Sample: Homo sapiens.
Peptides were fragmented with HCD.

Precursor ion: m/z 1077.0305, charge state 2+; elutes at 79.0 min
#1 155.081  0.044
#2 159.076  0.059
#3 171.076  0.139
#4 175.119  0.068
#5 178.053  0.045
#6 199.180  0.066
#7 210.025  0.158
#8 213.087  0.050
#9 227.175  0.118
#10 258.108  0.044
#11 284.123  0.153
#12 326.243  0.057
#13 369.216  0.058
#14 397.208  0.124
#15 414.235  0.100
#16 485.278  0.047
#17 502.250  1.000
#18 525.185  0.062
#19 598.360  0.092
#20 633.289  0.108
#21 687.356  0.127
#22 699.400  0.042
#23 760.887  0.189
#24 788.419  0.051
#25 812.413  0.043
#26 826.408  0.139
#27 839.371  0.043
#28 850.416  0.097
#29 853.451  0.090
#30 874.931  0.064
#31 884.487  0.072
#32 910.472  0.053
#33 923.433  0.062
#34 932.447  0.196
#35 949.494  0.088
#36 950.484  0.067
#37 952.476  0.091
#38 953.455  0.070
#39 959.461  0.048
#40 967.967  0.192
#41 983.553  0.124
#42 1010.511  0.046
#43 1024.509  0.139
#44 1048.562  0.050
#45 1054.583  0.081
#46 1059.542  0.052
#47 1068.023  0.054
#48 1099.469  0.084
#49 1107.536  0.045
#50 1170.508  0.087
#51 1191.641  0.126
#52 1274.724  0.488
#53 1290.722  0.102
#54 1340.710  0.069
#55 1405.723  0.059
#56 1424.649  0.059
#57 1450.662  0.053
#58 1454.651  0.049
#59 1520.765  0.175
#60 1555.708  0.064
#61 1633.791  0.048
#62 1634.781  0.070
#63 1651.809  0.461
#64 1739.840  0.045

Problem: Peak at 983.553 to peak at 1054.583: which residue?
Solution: The spacing of 71.030 matches alanine (A), whose residue mass is 71.037.

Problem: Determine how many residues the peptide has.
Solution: 21 residues in total.

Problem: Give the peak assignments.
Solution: y(5) (502.250), y(6) +M (633.289), y(10) (1099.469), y(11) +A (1170.508), y(14) +NAV (1454.651), y(15) +T (1555.708), y(17) +AL (1739.840), b(4) (414.235), b(5) +A (485.278), b(6) +L (598.360), b(7) +T (699.400), b(9) +NA (884.487), b(10) +V (983.553), b(11) +A (1054.583), b(12) +H (1191.641), b(13) +V (1290.722), b(14) +D (1405.723), b(15) +D (1520.765), b(15)(2+) (760.887), b(16) +M (1651.809), b(16)(2+) (826.408), b(17)(2+) +P (874.931), b(18)(2+) +N(+0.98) (932.447), b(19)(2+) +A (967.967), b(20)(2+) +L (1024.509), b(4)-17 (397.208), b(16)-18 (1633.791), b(16)-17 (1634.781), b(18)-18(2+) (923.433), b(19)-17(2+) (959.461), precursor-18(2+) (1068.023), internal PN(+0.98) (213.087), internal ADA (258.108), internal PN(+0.98)A (284.123)

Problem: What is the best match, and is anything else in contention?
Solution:
  KVADALTNAVAHVDDMPN(+0.98)ALS (high)

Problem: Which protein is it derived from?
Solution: Hemoglobin subunit alpha (HBA1, P69905), residues 62 to 82.

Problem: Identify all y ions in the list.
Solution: y5, y6, y10, y11, y14, y15 and y17.

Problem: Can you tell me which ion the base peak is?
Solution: The peak at m/z 502.250 comes from y(5), that is, the last 5 residues (PNALS), charge 1+.

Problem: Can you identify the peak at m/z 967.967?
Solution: The ion b(19)(2+) accounts for m/z 967.967: the first 19 residues (KVADALTNAVAHVDDMPNA), charge 2+.